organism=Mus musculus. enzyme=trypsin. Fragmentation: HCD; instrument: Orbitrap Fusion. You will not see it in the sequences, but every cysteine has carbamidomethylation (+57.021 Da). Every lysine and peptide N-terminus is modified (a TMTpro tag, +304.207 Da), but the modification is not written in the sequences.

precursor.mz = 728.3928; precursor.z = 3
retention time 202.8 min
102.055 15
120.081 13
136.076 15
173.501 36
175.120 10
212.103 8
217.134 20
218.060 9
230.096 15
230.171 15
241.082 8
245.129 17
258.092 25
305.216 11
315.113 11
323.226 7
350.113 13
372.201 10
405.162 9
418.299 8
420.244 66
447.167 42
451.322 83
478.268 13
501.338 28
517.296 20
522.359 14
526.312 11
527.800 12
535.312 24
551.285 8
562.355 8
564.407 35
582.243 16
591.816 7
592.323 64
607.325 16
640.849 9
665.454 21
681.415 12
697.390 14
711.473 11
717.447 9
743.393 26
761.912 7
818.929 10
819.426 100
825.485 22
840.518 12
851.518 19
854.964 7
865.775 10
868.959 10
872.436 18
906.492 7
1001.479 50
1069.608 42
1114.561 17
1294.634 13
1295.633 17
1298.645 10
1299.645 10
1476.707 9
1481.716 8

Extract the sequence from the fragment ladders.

The precursor has m/z 728.3928 and charge 3+, which gives a neutral mass of 2182.157 Da.

y ladder (C-terminus first), start = water + proton (19.018):
y1 451.322: +432.304 = K(+304.21)
y2 564.407: +113.085 = L/I
y3 665.454: +101.047 = T
y4 825.485: +160.031 = C(+57.02)
y6 1069.608: +244.123 = a gap consistent with F + P, or L/I + M
Gap from the last y ion to MH+: 1113.56 = a gap, left open

b ladder from the N-terminus, baseline proton = 1.007:
b1 420.244: +419.237 = D with the terminal +304.21
b2 517.296: +97.052 = P
b4 743.393: +226.097 = a gap consistent with E + P
b5 872.436: +129.043 = E
b6 1001.479: +129.043 = E
b7 1114.561: +113.082 = L/I

That gives DP(226.097 Da)EEL(244.123 Da)CTLK; these steps do not settle the rest. Mass does not tell L from I, so L stands for either.

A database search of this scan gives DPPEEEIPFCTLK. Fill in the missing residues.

Gap 226.097 -> PE (226.095)
Gap 244.123 -> PF (244.121)
The whole peptide comes to 2182.148 Da, against 2182.157 measured.

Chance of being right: 0.99
Assigned peaks: y1 at 451.322, y2 at 564.407, y3 at 665.454, y4 at 825.485, y6 at 1069.608, y6^2 at 535.312, b1 at 420.244, b2 at 517.296, b4 at 743.393, b5 at 872.436, b6 at 1001.479, b7 at 1114.561, y5-NH3^2 at 478.268, internal PFC at 405.162, internal PPEEE at 582.243, imm(E) at 102.055, imm(F) at 120.081, cleaved tag at 305.216